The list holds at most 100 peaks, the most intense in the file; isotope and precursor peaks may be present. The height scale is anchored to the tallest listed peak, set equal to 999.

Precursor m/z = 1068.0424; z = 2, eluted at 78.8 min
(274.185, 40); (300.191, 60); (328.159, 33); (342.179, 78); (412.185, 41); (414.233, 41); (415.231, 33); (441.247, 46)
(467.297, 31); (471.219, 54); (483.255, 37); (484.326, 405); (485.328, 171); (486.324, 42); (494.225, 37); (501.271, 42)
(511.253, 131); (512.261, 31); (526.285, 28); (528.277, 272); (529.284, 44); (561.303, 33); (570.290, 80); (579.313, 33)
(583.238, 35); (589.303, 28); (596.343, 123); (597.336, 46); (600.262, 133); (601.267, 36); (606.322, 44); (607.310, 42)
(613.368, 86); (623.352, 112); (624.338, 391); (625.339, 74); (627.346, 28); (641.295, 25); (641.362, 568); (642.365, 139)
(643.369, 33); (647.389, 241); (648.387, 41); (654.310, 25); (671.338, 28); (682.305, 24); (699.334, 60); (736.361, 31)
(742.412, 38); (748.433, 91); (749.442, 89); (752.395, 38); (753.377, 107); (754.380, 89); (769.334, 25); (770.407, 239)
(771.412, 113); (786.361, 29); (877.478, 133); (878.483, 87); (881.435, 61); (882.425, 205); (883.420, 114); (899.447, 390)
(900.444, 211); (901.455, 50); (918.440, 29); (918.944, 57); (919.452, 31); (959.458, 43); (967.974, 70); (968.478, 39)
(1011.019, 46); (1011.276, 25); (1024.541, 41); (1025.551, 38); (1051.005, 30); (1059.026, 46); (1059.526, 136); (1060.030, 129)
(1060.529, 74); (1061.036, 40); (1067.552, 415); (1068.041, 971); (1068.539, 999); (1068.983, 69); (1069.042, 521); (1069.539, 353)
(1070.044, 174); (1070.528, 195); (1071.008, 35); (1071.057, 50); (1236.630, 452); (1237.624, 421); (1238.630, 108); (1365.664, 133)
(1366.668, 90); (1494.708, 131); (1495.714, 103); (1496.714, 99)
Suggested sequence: SLVNDIQEPDFETYPLVR - tentative, 50%; alternatively SLVNDIEQPDFETYPLVR - doubtful, 25%; alternatively none of these - doubtful, 25%
Peak assignments, taking the likeliest candidate:
1236.630 → y10
1237.624 → y10 isotope
484.326 → y4
624.338 → b6-H2O
899.447 → b8
647.389 → y5
770.407 → b7
900.444 → b8 isotope
882.425 → b8-NH3
485.328 → y4 isotope
1059.526 → precursor-NH3++
1365.664 → y11
877.478 → y7
511.253 → b5-H2O
1060.030 → precursor-NH3++ isotope
883.420 → b8-NH3 isotope
771.412 → b7 isotope
1238.630 → y10 2nd isotope
753.377 → b7-NH3
748.433 → y6
1366.668 → y11 isotope
754.380 → b7-NH3 isotope
878.483 → y7 isotope
570.290 → y9++
1060.529 → precursor-NH3++ 2nd isotope
625.339 → b6-H2O isotope
967.974 → y16++
881.435 → b8-H2O
300.191 → b3
918.944 → y15++ isotope
471.219 → internal NDIQ
901.455 → b8 2nd isotope
1059.026 → precursor-H2O++
959.458 → y16-NH3++
414.233 → b4
1024.541 → y8
648.387 → y5 isotope
274.185 → y2
1061.036 → precursor-NH3++ 3rd isotope
968.478 → y16++ isotope
752.395 → b7-H2O
1025.551 → y8 isotope
742.412 → a7
919.452 → y15++ 2nd isotope
467.297 → y4-NH3
512.261 → b5-H2O isotope
918.440 → y15++

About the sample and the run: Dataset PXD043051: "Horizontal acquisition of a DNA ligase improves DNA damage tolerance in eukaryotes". The sample under study is from Adineta vaga. Sample details: material: whole animal soluble protein extract. The digesting enzyme was trypsin. Measurements were performed with timsTOF Pro as the instrument.